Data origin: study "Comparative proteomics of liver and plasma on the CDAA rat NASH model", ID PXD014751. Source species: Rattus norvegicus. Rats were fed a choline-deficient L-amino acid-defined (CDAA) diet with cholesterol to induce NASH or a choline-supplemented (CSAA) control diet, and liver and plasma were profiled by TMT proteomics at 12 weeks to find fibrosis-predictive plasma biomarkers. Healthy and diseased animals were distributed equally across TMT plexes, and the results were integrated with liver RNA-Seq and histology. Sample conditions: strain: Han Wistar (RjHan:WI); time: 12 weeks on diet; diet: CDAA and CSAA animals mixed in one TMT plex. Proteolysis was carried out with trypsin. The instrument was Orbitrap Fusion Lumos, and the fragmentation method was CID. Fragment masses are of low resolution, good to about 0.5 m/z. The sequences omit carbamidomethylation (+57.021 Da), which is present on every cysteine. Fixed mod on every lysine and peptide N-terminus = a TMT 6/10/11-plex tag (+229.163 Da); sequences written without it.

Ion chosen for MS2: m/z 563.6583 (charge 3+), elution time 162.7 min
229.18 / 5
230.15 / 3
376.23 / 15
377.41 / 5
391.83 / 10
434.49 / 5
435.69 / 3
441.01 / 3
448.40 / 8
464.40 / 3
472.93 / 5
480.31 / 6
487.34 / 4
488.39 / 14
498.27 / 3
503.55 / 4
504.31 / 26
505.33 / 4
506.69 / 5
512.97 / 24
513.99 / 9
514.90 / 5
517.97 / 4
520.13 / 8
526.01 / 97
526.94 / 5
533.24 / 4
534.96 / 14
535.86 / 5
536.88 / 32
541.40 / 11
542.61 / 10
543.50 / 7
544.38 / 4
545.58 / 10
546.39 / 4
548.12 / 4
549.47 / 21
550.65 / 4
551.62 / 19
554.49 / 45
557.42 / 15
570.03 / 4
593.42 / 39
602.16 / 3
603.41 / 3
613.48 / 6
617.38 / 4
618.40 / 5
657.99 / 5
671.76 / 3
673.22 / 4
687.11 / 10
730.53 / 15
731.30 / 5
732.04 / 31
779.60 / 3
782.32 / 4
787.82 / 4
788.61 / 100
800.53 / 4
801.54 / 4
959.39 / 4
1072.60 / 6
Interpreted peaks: 376.23 -> y1, 377.41 -> y1 isotope, 448.40 -> b2, 480.31 -> b7^2+, 504.31 -> y2, 617.38 -> y3, 618.40 -> b4, 730.53 -> y4, 959.39 -> b7, 1072.60 -> b8
Possible sequences:
1) AM(ox)GLPEDLIQK (90%)
Modifications: oxidation on M2
Elemental formula: C69[13C]8H131N15[15N]2O22S
Explained intensity: 13%
Bond coverage: 6 of 10
From protein: Fatty acid-binding protein, liver (Fabp1, P02692)
Measured neutral mass: 1687.953 Da
Residues the ladder does not order: A1-M2, G3-L4, P5-D7